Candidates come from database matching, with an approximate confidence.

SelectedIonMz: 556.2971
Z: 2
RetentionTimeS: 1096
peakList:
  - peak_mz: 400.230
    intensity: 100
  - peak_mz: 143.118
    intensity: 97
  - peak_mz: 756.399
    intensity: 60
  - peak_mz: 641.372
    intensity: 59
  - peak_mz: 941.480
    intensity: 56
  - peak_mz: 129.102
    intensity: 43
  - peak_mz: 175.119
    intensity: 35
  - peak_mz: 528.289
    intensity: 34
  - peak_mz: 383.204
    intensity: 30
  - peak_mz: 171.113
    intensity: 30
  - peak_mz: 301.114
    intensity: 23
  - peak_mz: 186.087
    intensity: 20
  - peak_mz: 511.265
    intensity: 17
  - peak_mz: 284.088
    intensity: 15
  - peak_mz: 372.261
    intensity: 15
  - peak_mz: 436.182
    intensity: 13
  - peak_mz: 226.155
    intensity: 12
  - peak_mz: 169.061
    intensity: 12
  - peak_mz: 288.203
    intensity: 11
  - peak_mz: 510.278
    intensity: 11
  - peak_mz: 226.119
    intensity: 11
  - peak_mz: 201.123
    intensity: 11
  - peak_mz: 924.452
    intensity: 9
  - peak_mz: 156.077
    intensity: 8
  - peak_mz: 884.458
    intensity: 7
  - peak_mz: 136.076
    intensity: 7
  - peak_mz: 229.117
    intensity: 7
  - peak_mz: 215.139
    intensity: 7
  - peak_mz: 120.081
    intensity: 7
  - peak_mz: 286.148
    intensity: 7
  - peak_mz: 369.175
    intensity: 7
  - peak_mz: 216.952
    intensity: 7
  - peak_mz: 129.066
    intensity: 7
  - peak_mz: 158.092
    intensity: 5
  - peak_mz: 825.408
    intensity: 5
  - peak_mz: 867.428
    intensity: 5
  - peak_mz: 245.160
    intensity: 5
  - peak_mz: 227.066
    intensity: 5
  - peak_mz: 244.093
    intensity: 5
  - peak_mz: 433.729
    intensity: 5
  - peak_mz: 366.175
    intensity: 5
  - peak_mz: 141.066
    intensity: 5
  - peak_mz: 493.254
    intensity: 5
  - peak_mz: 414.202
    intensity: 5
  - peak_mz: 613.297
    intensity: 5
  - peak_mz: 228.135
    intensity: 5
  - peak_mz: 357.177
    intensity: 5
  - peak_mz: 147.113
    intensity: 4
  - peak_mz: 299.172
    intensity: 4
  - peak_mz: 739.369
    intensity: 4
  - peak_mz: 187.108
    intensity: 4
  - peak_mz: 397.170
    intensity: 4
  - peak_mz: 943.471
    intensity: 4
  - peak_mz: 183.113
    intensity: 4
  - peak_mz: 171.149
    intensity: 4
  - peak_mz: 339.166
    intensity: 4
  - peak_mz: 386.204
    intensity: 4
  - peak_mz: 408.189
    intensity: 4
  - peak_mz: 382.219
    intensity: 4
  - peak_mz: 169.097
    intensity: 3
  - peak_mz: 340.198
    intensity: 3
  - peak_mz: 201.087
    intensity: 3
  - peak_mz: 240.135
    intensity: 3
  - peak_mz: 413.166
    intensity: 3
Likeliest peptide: GIGQDIQPQR (very strong, 99%)
Modified residues: none
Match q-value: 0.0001
Protein match: 60S ribosomal protein L8 (AA0117_g6787, A0A177D7N9)
Location: 39-48
Measured neutral mass: 1110.580 Da
Assignments:
- 175.119: y_1
- 400.230: y_3
- 528.289: y_4
- 641.372: y_5
- 756.399: y_6
- 884.458: y_7
- 941.480: y_8
- 171.113: b_2
- 228.135: b_3
- 158.092: y_1-NH3
- 286.148: y_2-NH3
- 382.219: y_3-H2O
- 383.204: y_3-NH3
- 510.278: y_4-H2O
- 511.265: y_4-NH3
- 739.369: y_6-NH3
- 867.428: y_7-NH3
- 433.729: y_7-H2O 2+
- 924.452: y_8-NH3
- 339.166: b_4-NH3
- 143.118: a_2
- 186.087: internal GQ
- 201.123: internal DI-CO
- 226.119: internal QP
- 229.117: internal DI
- 244.093: internal QD
- 299.172: internal IGQ
- 301.114: internal GQD
- 357.177: internal QDI

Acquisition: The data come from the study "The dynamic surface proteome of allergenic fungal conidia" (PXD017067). Experimental condition: organism: Alternaria alternata; material: resting conidia. The proteins were cleaved with trypsin. Measurements were performed with Q Exactive as the instrument.